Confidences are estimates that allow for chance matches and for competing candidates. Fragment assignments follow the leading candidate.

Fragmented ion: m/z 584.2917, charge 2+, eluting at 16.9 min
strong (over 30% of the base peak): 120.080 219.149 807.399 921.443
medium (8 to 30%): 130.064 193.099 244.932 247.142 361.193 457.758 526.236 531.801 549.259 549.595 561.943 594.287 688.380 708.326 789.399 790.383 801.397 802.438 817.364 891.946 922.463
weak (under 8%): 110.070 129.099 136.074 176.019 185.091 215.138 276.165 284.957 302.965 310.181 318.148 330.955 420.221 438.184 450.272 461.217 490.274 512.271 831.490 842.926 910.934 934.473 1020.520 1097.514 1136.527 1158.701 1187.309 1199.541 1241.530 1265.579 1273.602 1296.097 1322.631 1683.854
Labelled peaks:
  594.29 y5
  708.33 y6
  807.40 y7
  921.44 y8
  461.22 y8^2
  1020.52 y9
  247.14 b2
  361.19 b3
  789.40 y7-H2O
  790.38 y7-NH3
  219.15 a2
  120.08 F immonium
Top candidate: FVNVNFNGEK
Estimated confidence: very strong
Chemical formula: C53H78N14O16
Theoretical neutral mass: 1166.5720 Da
Precursor error: -2.7 ppm
Bonds covered: 5 of 9

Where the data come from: Proteins were digested with trypsin. Mass spectrometer: TripleTOF 6600+.